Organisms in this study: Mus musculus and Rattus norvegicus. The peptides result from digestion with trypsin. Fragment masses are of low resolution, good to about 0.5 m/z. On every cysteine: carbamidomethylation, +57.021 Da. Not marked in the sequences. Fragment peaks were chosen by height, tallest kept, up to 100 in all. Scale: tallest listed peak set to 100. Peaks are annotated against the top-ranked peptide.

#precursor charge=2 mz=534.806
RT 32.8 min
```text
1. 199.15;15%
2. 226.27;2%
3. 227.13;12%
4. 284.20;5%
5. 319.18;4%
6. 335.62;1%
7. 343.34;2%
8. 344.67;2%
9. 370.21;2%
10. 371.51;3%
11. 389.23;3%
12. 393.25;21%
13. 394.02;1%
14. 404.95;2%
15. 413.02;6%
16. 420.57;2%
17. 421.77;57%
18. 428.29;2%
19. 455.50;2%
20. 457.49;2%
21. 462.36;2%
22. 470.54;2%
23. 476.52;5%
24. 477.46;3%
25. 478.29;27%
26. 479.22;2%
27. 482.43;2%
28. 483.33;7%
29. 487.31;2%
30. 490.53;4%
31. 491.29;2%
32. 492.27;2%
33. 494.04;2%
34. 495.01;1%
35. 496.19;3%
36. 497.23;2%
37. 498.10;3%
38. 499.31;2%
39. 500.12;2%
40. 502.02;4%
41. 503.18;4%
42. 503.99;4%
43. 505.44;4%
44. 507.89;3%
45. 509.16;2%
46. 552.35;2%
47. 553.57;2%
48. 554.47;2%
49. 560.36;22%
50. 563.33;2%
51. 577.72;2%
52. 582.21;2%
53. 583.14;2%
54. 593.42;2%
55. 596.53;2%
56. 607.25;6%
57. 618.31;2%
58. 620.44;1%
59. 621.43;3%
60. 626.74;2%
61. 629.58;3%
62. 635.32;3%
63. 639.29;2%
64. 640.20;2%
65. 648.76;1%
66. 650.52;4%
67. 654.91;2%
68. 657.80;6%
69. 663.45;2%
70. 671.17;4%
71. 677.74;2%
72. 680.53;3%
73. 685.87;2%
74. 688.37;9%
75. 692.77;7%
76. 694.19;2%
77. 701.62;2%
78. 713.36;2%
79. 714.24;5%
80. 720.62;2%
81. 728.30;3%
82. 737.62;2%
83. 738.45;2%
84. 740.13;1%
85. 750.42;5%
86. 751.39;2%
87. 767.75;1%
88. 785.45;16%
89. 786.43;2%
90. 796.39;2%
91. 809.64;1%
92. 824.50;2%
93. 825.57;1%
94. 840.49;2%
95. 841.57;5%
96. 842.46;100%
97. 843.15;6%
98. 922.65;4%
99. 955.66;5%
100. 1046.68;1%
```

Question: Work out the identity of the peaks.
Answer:
y3 +T(fo)IK: 389.23
y5 +GN: 560.36
y6 +Q: 688.37
y6²⁺: 344.67
y7 +P: 785.45
y7²⁺: 393.25
y8 +G: 842.46
y8²⁺: 421.77
y9 +L: 955.66
y9²⁺: 478.29
b2 +IL: 227.13
b3 +G: 284.20
b7: 680.53
b9 +T(fo)I: 922.65
a2: 199.15
y7+i: 786.43

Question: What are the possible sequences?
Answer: ILGPQGNT(fo)IK - 0.90

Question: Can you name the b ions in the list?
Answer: b2, b3, b7 and b9.